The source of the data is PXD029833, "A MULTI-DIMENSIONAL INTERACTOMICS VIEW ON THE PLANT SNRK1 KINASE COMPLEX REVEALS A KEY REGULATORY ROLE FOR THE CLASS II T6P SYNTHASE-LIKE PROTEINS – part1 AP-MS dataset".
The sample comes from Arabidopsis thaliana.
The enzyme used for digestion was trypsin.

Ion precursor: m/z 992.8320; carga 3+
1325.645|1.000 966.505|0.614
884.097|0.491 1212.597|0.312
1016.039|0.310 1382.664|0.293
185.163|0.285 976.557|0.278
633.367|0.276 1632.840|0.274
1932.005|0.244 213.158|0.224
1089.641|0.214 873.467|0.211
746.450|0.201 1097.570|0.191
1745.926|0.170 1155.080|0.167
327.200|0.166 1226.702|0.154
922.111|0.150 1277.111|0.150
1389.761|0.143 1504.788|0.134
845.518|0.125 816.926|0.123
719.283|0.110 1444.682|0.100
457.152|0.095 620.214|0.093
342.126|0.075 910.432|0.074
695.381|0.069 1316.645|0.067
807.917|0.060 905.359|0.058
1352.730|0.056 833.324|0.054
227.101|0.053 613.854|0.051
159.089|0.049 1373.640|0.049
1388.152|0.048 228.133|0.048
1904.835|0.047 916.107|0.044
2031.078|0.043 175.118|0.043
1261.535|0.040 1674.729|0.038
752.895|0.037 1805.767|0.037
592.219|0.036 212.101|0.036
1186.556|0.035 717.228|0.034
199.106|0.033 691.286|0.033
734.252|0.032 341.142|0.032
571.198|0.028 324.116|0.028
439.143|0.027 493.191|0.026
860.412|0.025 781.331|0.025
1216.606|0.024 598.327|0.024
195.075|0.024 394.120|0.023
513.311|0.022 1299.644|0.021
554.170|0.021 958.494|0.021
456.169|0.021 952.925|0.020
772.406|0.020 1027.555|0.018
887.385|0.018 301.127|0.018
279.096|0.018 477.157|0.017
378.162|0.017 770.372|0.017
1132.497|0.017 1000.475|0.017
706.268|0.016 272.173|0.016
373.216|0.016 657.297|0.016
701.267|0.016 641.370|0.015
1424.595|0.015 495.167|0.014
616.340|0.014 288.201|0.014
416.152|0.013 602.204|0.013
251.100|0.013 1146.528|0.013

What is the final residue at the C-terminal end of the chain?
It is arginine (R).

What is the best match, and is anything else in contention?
{"VINPEDDYVWIQDYHLMVLPTFLR": "99%"}

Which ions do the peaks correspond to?
175.118 -> y1 | 288.201 -> y2 | 633.367 -> y5 | 746.450 -> y6 | 845.518 -> y7 | 976.557 -> y8 | 1089.641 -> y9 | 1226.702 -> y10 | 613.854 -> y10²⁺ | 1389.761 -> y11 | 695.381 -> y11²⁺ | 1504.788 -> y12 | 752.895 -> y12²⁺ | 1632.840 -> y13 | 816.926 -> y13²⁺ | 1745.926 -> y14 | 873.467 -> y14²⁺ | 1932.005 -> y15 | 966.505 -> y15²⁺ | 2031.078 -> y16 | 1016.039 -> y16²⁺ | 1097.570 -> y17²⁺ | 1155.080 -> y18²⁺ | 1212.597 -> y19²⁺ | 1277.111 -> y20²⁺ | 1325.645 -> y21²⁺ | 884.097 -> y21³⁺ | 1382.664 -> y22²⁺ | 922.111 -> y22³⁺ | 213.158 -> b2 | 327.200 -> b3 | 616.340 -> y5-NH3 | 807.917 -> y13-H2O²⁺ | 1316.645 -> y21-H2O²⁺ | 185.163 -> a2 | 199.106 -> int(PT) | 212.101 -> int(NP) | 227.101 -> int(PE) | 228.133 -> int(IN) | 251.100 -> int(DY-CO) | 279.096 -> int(DY) | 301.127 -> int(YH) | 324.116 -> int(PED-H2O) | 341.142 -> int(NPE) | 342.126 -> int(PED) | 378.162 -> int(DYV) | 394.120 -> int(DDY) | 416.152 -> int(DYH) | 456.169 -> int(NPED) | 457.152 -> int(PEDD) | 493.191 -> int(DDYV) | 620.214 -> int(PEDDY) | 719.283 -> int(PEDDYV) | 159.089 -> imm. W